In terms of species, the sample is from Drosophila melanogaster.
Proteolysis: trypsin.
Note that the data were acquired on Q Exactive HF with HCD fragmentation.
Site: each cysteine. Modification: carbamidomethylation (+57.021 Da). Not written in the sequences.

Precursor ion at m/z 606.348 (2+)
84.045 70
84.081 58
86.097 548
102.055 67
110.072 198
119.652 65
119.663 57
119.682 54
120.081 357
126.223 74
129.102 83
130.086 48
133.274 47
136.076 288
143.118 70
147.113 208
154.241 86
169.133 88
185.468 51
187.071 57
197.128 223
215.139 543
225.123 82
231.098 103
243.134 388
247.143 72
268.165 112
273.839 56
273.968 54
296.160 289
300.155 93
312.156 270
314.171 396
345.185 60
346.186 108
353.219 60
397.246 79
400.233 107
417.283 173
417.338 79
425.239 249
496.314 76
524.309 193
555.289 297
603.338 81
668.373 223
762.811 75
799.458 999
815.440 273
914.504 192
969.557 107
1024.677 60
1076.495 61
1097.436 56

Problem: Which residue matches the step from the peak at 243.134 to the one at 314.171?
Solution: The gap comes to 71.037. The residue that fits is alanine (A), residue mass 71.037.

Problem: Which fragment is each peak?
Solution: y1 = 147.113, y5 = 603.338, y7 = 799.458, y7²⁺ = 400.233, y9 = 969.557, b2 = 243.134, b3 = 314.171, y1-H2O = 129.102, y1-NH3 = 130.086, b2-H2O = 225.123, b3-H2O = 296.160, a1 = 102.055, a2 = 215.139, internal VP-CO = 169.133, internal VP = 197.128, internal AVP = 268.165, internal PVD = 312.156, internal PVDL = 425.239, internal PVDLV = 524.309, Imm-E-H2O = 84.045, Imm-K-NH3 = 84.081, Imm-L/I = 86.097

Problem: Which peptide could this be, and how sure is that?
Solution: ELAVPVDLVEK
Probability correct: 0.99
Alternatives: none

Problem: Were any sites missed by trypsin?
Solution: Zero missed sites.